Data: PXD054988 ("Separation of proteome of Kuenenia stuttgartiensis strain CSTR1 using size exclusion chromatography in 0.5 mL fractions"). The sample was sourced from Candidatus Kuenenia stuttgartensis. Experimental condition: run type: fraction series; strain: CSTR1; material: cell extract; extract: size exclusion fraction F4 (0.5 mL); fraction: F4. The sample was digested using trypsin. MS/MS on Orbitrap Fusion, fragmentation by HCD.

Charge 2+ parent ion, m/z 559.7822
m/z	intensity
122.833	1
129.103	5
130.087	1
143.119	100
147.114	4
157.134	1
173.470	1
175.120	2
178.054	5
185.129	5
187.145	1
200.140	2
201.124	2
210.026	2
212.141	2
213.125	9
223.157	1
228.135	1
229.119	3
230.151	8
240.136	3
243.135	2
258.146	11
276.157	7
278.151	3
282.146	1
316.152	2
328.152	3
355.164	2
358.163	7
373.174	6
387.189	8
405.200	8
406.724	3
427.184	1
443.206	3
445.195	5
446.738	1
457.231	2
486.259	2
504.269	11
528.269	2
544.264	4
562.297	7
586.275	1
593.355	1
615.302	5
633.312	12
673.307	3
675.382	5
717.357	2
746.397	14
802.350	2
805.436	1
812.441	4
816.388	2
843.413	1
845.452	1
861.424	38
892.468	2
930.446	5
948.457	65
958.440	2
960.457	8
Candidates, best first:
1) [Carbamidomethyl]-ISDIEVEEK - 75%
Peak annotations:
y1-H2O 129.103
y1-NH3 130.087
a1 143.119
y1 147.114
internal DI-CO 201.124
internal DI 229.119
a2 230.151
b2-H2O 240.136
internal IE 243.135
b2 258.146
y2 276.157
internal SDI 316.152
b3-H2O 355.164
internal DIE 358.163
b3 373.174
y3-H2O 387.189
y3 405.200
internal SDIE 445.195
internal DIEV 457.231
b4 486.259
y4 504.269
b5 615.302
y5 633.312
y6 746.397
b7 843.413
y7 861.424
y8-H2O 930.446
y8 948.457